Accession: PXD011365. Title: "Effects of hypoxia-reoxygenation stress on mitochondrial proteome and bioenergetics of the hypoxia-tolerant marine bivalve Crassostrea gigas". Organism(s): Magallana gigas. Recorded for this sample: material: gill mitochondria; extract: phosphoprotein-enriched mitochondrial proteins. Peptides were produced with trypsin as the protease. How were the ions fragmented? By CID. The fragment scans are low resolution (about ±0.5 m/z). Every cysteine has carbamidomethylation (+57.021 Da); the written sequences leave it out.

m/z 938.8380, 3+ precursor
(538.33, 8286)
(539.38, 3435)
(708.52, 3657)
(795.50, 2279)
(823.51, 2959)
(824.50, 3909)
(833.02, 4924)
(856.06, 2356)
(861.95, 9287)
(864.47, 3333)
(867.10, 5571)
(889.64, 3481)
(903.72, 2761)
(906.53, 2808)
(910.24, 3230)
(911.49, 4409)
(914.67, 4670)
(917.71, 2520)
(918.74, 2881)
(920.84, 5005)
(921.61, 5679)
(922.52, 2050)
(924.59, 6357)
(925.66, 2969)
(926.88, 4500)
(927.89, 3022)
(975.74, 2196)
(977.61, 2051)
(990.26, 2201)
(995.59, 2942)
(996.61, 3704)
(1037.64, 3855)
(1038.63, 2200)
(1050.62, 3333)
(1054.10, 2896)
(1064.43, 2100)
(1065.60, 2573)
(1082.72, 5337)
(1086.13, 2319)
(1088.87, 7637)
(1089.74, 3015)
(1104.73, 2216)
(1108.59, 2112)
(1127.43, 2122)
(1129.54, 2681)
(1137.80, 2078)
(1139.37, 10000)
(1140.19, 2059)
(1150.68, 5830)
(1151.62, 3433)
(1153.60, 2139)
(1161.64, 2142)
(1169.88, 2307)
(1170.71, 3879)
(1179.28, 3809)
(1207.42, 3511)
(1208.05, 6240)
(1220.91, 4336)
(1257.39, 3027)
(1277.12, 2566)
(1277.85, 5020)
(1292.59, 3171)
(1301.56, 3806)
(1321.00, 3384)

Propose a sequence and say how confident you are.
VNPEVVNSVVIGNVIQASATDGIYISR 99%

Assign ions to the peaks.
y4 538.33 | y6 708.52 | y15-H2O++ 795.50 | y7 823.51 | y16++ 833.02 | b17++ 867.10 | y17++ 889.64 | y8-H2O 906.53 | y8 924.59 | y8 isotope 925.66 | y9-H2O 977.61 | y9 995.59 | b20++ 996.61 | b10 1037.64 | b10 isotope 1038.63 | b21++ 1054.10 | y10-NH3 1065.60 | y10 or b22++ 1082.72 | b23++ 1139.37 | b11 1150.68 | b11 isotope 1151.62 | y11 1153.60 | b24++ 1220.91 | b25++ 1277.12 | y25++ 1301.56 | b26++ 1321.00

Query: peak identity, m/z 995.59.
mz=995.59; ion=y9; description=the last 9 residues (ATDGIYISR), charge 1+

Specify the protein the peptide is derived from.
3-ketoacyl-CoA thiolase, mitochondrial (CGI_10002160, K1PF60), residues 53 to 79; number of other genes with the same peptide: 3.

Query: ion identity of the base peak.
At m/z 1139.37: b23++, corresponding to the first 23 residues (VNPEVVNSVVIGNVIQASATDGI), charge 2+.

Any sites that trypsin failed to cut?
It has none.